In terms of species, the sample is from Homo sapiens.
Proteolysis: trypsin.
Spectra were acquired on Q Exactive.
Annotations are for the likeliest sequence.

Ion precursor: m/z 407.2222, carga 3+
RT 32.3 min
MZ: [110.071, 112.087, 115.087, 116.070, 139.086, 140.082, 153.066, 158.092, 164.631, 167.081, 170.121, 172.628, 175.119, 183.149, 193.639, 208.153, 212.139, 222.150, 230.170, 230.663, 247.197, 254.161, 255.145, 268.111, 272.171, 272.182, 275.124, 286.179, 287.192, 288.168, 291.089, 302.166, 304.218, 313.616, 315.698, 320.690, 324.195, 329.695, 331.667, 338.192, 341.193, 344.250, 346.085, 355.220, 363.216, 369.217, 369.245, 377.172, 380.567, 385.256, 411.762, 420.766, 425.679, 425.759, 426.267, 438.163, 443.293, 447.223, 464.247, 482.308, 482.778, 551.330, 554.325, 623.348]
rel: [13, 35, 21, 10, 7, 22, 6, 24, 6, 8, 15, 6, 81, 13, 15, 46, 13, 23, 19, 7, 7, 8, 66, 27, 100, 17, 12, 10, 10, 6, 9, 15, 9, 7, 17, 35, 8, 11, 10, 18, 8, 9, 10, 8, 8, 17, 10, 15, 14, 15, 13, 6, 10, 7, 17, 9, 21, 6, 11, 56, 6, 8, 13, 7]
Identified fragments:
- 175.119: y1
- 272.171: y2
- 385.256: y3
- 482.308: y4
- 287.192: b1
- 443.293: b2
- 222.150: b2++
- 286.179: b4++
- 158.092: y1-NH3
- 254.161: y2-H2O
- 255.145: y2-NH3
- 551.330: y5-H3PO4
- 426.267: b2-NH3
- 554.325: b4-NH3
- 320.690: b5-H3PO4++
- 369.217: b6-H3PO4++
- 425.759: b7-H3PO4++
- 112.087: R-NH3 immonium
- 230.170: intact tag
Call: [TMT6plex]-GRAGS[Phospho]PLPR (about even, 60%); alternatively [TMT6plex]-RGQS[Phospho]PLPR (less likely, 30%)
Different peptides fit this precursor.
Measured neutral mass: 1218.645 Da